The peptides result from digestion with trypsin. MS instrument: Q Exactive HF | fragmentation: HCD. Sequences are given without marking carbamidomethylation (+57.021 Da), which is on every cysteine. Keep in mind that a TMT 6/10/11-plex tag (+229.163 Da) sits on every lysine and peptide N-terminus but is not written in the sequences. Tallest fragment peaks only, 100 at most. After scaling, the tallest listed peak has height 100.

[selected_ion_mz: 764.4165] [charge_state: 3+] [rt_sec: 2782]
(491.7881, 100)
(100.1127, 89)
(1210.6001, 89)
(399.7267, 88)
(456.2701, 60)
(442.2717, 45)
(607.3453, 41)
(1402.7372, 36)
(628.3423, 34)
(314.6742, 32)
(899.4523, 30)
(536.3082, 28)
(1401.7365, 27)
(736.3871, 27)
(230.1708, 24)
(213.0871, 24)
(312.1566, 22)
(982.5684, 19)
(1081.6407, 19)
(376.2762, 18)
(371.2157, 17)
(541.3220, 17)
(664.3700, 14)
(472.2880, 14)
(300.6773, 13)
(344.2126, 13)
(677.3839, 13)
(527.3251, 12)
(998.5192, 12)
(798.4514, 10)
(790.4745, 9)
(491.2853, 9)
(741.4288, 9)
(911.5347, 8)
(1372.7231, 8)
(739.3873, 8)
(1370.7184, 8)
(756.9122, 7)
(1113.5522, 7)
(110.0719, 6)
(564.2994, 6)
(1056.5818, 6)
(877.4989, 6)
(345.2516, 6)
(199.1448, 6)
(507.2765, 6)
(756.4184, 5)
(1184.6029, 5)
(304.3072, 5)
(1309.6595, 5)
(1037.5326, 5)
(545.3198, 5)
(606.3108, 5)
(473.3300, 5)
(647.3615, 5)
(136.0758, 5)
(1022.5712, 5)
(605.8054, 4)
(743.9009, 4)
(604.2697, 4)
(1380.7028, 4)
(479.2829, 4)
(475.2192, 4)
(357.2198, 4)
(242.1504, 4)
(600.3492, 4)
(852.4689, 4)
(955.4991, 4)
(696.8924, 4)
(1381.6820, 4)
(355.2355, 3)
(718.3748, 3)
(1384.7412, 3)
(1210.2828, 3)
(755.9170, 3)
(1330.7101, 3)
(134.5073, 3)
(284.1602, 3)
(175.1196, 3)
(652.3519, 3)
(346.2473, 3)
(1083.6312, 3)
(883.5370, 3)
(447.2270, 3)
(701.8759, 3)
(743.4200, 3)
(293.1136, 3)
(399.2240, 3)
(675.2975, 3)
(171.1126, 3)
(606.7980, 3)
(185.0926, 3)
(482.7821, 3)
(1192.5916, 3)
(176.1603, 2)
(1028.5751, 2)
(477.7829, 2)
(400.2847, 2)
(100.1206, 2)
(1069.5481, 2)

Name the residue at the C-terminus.
Lysine, i.e. K.

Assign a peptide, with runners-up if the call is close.
GFGHIGIAVPDVYEACK (0.98)

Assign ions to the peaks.
491.7881	b8²⁺
1210.6001	y8
399.7267	b6²⁺
456.2701	b7²⁺
607.3453	y3
628.3423	b4
314.6742	b4²⁺
899.4523	y5
536.3082	y2
736.3871	y4
230.1708	whole tag
213.0871	PD internal
312.1566	VPD internal
982.5684	b8
1081.6407	b9
376.2762	y1
371.2157	b5²⁺
541.3220	b9²⁺
998.5192	y6
798.4514	b6
491.2853	b3
741.4288	b5
911.5347	b7
1113.5522	y7
110.0719	Imm-H
1309.6595	y9
606.3108	y8²⁺ isotope
647.3615	b11²⁺
136.0758	Imm-Y
605.8054	y8²⁺
1380.7028	y10
475.2192	PDVY internal
242.1504	GIA internal
600.3492	a4
696.8924	b12²⁺
355.2355	IGIA internal
718.3748	y4-H2O
883.5370	a7
293.1136	YE internal
675.2975	PDVYEA internal
171.1126	IG internal
185.0926	PD-CO internal
482.7821	b8-H2O²⁺
1192.5916	y8-H2O